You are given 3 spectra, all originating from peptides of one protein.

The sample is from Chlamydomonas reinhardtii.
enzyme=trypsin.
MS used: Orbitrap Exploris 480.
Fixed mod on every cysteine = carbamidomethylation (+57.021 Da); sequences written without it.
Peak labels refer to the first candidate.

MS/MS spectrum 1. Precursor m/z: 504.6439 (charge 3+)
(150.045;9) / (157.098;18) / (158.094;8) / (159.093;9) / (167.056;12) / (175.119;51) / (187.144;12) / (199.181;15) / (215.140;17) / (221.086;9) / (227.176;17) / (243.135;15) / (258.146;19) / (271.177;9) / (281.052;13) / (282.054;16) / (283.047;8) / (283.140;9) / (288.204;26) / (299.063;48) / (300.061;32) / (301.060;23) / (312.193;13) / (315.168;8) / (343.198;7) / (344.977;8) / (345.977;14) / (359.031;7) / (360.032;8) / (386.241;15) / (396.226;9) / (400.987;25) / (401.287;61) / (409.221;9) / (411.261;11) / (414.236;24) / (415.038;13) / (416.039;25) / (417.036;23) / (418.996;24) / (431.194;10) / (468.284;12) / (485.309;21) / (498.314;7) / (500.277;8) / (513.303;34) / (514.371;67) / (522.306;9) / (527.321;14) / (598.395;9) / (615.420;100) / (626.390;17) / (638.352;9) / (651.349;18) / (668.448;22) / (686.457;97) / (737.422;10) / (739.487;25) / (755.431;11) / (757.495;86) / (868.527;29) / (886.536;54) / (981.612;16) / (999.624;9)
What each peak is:
157.10	b2
158.09	y1-NH3
175.12	y1
187.14	int(TL-CO)
199.18	int(LL-CO)
215.14	int(TL)
227.18	int(LL)
243.14	int(LE)
258.15	int(SGL)
271.18	y2-NH3
288.20	y2
343.20	b4
401.29	y3
485.31	a6
513.30	b6
514.37	y4
598.40	y5-NH3
615.42	y5
626.39	b7
668.45	y6-H2O
686.46	y6
737.42	b8-H2O
739.49	y7-H2O
755.43	b8
757.50	y7
868.53	y8-H2O
886.54	y8
981.61	y9-H2O
999.62	y9
Sequence: VGVSGLLEAATLLIR, probability 99%

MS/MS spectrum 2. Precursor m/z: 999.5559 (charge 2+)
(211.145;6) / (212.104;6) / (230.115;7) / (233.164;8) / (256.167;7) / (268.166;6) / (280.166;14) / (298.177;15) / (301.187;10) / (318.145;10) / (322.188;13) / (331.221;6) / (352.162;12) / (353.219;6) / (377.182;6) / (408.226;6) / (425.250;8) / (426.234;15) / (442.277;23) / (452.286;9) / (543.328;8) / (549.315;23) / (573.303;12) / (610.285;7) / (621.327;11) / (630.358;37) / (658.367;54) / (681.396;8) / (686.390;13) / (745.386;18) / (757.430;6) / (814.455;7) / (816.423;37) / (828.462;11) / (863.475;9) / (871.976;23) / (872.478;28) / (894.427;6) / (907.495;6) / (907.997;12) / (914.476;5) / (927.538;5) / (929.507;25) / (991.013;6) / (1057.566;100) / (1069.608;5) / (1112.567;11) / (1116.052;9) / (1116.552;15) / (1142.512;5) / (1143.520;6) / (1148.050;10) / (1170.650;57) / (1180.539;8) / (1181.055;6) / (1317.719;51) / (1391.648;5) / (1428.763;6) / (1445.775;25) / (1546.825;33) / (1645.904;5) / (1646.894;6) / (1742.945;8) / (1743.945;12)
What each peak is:
212.10	int(TQ-H2O)
230.12	int(TQ)
256.17	b3
268.17	int(APV)
280.17	int(PVT-H2O)
298.18	int(PVT)
353.22	b4
377.18	int(TQF)
425.25	y4-NH3
426.23	int(PVTQ)
442.28	y4
452.29	b5
543.33	y5
573.30	int(PVTQF)
630.36	y6
681.40	b7
686.39	int(PVTQFL)
745.39	y7
816.42	y8
828.46	b8
871.98	y17++
872.48	y17++ iso1
907.50	y18++
908.00	y18++ iso1
929.51	y9
1057.57	y11
1069.61	b11
1170.65	y12
1317.72	y13
1428.76	y14-NH3
1445.78	y14
1546.83	y15
1645.90	y16
1646.89	y16 iso1
1742.95	y17
1743.95	y17 iso1
Sequence: LAAPVTQFLGAIADSTPGLR, probability 99%

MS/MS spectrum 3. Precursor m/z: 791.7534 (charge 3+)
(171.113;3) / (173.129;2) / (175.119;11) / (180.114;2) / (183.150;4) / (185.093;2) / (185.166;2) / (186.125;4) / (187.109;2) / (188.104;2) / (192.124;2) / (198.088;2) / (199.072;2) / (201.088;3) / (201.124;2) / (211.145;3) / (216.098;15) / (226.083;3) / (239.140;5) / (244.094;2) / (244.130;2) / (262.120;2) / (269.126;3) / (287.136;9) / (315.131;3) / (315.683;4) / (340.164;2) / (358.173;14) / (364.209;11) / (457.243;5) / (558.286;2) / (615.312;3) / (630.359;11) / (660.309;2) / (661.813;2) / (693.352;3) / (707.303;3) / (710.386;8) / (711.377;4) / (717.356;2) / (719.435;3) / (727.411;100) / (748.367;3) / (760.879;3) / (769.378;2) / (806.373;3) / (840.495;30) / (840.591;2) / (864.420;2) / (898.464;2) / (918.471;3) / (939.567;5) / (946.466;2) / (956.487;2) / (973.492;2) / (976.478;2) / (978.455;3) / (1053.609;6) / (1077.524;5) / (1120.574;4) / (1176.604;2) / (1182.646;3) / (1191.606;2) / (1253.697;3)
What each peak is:
171.11	int(AV)
173.13	int(VT-CO)
175.12	y1
183.15	int(LP-CO)
185.09	int(PS)
188.10	a2
198.09	b2-H2O
199.07	b2-NH3
201.09	int(AE)
201.12	int(VT)
211.15	int(LP)
216.10	b2
226.08	int(EN-H2O)
244.09	int(EN)
244.13	int(TAA)
269.13	b3-H2O
287.14	b3
315.13	int(AEN)
315.68	y6++
340.16	b4-H2O
358.17	b4
364.21	y7++
457.24	b5
558.29	b6
615.31	b7
630.36	y6
710.39	b8-H2O
727.41	y7
840.50	y8
898.46	b10-H2O
939.57	y9
973.49	b11
1053.61	y10
1120.57	b12
1182.65	y11
1191.61	b13
1253.70	y12
Sequence: NTAAVTGLTSGFAENVLPPSATVR, probability 99%

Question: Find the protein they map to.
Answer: Peptidase M20 dimerisation domain-containing protein (CHLRE_06g271700v5, A0A2K3DNF2).

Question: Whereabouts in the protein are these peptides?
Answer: VGVSGLLEAATLLIR (179-193), LAAPVTQFLGAIADSTPGLR (309-328), NTAAVTGLTSGFAENVLPPSATVR (366-389).

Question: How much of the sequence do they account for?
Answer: Of 534 residues, they cover 59 (11%).